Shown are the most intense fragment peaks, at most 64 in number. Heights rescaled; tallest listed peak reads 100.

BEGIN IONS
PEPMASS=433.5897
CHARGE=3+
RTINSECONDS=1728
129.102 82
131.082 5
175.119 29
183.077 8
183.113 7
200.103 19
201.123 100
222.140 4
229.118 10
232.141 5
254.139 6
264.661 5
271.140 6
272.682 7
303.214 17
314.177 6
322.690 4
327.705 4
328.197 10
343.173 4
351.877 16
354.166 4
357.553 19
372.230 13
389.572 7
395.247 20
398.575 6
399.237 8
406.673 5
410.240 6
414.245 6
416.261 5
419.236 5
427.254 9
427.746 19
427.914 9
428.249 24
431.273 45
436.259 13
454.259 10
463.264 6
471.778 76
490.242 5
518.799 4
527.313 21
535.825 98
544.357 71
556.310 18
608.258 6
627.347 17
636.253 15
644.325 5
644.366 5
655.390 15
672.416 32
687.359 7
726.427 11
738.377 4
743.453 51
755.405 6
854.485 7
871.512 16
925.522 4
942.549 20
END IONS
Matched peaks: 175.119 -> y1 +R, 303.214 -> y2 +K, 431.273 -> y3 +Q, 544.357 -> y4 +L, 272.682 -> y4^2, 672.416 -> y5 +Q, 743.453 -> y6 +A, 372.230 -> y6^2, 871.512 -> y7 +Q, 436.259 -> y7^2, 942.549 -> y8 +A, 471.778 -> y8^2, 535.825 -> y9^2 +K, 357.553 -> y9^3, 395.247 -> y10^3 +L, 229.118 -> b2 +DL, 428.249 -> b4 +KA, 556.310 -> b5 +Q, 627.347 -> b6 +A, 314.177 -> b6^2, 755.405 -> b7 +Q, 414.245 -> y3-NH3, 655.390 -> y5-NH3, 328.197 -> y5-NH3^2, 726.427 -> y6-NH3, 854.485 -> y7-NH3, 427.746 -> y7-NH3^2, 925.522 -> y8-NH3, 463.264 -> y8-NH3^2, 527.313 -> y9-NH3^2, 410.240 -> b4-H2O, 738.377 -> b7-NH3, 201.123 -> a2, 427.914 -> prec-NH3^3, 200.103 -> internal AQ, 271.140 -> internal AQA, 399.237 -> internal KAQA
Proposed peptide: DLKAQAQLQKR
P(correct): 0.99
Alternative assignments: -
Mods: none
Formula: C55H99N19O17
Theoretical neutral mass: 1297.7466 Da
Share of listed intensity explained: 78%
Bond coverage: 10 of 10
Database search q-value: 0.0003
From protein: Coiled-coil domain-containing protein 50 (CCDC50, Q8IVM0)
Location: 66-76

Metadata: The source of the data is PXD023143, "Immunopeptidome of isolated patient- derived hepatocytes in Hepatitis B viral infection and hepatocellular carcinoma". Sample source (organism): Homo sapiens. Conditions of this sample: extract: HLA-I bound peptides (immunoprecipitation). Protease: none. Instrument: Orbitrap Fusion Lumos; fragmentation: HCD.